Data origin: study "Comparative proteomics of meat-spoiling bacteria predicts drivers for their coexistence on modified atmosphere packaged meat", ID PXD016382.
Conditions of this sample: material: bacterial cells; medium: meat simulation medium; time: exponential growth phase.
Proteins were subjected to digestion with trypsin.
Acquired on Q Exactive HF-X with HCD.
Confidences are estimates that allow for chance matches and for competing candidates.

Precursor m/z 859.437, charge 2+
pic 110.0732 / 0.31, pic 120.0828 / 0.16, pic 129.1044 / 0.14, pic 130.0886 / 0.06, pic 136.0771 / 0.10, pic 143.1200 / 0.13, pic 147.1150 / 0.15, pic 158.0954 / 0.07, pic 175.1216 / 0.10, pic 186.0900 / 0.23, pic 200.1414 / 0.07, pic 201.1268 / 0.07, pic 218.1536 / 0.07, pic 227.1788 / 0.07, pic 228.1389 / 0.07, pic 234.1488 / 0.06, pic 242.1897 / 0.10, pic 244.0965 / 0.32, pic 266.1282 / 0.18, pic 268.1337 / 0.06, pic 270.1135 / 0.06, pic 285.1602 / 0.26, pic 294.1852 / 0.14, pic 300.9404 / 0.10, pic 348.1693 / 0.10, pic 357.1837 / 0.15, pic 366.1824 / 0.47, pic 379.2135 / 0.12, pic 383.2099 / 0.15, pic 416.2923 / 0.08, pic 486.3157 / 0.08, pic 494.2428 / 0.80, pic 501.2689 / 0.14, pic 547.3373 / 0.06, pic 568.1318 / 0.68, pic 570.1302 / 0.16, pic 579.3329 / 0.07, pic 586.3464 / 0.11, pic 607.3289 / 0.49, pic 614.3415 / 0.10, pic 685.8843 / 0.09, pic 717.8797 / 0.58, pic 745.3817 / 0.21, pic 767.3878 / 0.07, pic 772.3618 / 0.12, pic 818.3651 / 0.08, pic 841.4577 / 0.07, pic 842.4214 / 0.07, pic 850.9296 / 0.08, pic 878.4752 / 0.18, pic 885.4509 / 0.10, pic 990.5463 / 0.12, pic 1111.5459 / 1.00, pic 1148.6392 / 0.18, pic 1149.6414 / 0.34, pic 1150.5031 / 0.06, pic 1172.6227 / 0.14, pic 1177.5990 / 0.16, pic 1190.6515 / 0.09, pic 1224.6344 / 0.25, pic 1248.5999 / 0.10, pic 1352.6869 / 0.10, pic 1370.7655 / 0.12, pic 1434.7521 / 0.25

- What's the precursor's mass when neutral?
  The expression (m/z − 1.00728) × 2 evaluates to 1716.859 Da.

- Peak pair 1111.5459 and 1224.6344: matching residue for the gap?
  Gap 113.0885: leucine or isoleucine (L/I), residue mass 113.0841.

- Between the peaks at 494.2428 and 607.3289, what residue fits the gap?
  Measured gap 113.0861 versus residue mass 113.0841: a match to leucine or isoleucine (L/I).

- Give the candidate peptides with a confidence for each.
  DLHQIPELGYEEFK [high, 99%]

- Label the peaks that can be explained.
  y1: 147.1150
y2: 294.1852
y6: 772.3618
y7: 885.4509
y9: 1111.5459
y10: 1224.6344
y11: 1352.6869
y12++: 745.3817
b3: 366.1824
b4: 494.2428
b5: 607.3289
y1-H2O: 129.1044
y1-NH3: 130.0886
b3-H2O: 348.1693
a2: 201.1268
a5: 579.3329
prec-NH3++: 850.9296
internal HQ: 266.1282
internal LHQ: 379.2135
H immonium: 110.0732
F immonium: 120.0828
Y immonium: 136.0771

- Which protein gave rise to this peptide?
  N-acetyldiaminopimelate deacetylase (CNY62_08965, A0A1D2LED5, Brochothrix thermosphacta), residues 12 to 25 (not unique: other genes encoding it, 1).

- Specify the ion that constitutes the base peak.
  m/z 1111.5459 is identified as y9, representing the last 9 residues (PELGYEEFK), charge 1+.